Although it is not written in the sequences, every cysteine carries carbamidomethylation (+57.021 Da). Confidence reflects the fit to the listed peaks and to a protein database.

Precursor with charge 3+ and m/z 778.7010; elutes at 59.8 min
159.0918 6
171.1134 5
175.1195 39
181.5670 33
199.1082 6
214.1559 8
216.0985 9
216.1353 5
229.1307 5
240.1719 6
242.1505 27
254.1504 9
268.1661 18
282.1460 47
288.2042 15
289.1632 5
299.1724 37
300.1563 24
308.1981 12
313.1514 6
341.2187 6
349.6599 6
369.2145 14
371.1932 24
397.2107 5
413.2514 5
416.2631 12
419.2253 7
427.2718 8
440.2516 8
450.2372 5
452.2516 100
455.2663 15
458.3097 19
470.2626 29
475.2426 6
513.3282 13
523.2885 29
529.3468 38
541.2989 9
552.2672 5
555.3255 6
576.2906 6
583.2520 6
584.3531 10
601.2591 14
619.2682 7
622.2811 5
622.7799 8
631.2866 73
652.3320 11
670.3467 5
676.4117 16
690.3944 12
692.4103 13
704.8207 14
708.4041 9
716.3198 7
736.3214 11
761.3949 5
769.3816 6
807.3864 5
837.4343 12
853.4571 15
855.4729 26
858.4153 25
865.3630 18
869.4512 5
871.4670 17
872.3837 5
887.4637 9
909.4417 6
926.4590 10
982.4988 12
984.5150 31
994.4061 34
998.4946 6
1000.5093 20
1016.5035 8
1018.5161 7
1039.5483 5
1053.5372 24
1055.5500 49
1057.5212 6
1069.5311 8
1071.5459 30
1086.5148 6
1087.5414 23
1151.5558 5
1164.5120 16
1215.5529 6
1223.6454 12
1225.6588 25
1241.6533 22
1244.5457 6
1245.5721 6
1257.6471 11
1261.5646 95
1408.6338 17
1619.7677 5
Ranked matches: {"TNSTGASPPIFPK(ac)EECTWNR": "99%"}
Modified residues: acetylation on K13
Chemical formula: C101H152N28O34S
Monoisotopic mass: 2333.0746 Da
Organism: Saccharomyces cerevisiae
Order not shown by the fragments: T1-N2, S3-S7, P9-I10
Annotated peaks:
159.09 imm W
175.12 y1
216.10 b2
282.15 int SPP
289.16 y2
308.20 int PPI
313.15 int GASP
397.21 int PK(ac)E
455.27 int PPIF
475.24 y3
576.29 y4
601.26 b7-H2O
619.27 b7
622.28 y9-H2O++
622.78 y9-H2O++ isotope
631.29 y9++
704.82 y10++
716.32 b8
736.32 y5
858.42 y13++
865.36 y6
926.46 b10
994.41 y7
1164.51 y8
1244.55 y9-NH3
1261.56 y9
1408.63 y10

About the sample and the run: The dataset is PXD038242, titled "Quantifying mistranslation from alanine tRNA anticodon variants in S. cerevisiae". Organism(s): Saccharomyces cerevisiae. Experimental condition: material: cells; medium: medium lacking leucine and uracil. Proteins were subjected to digestion with trypsin. Note that the data were acquired on Orbitrap Eclipse with HCD fragmentation.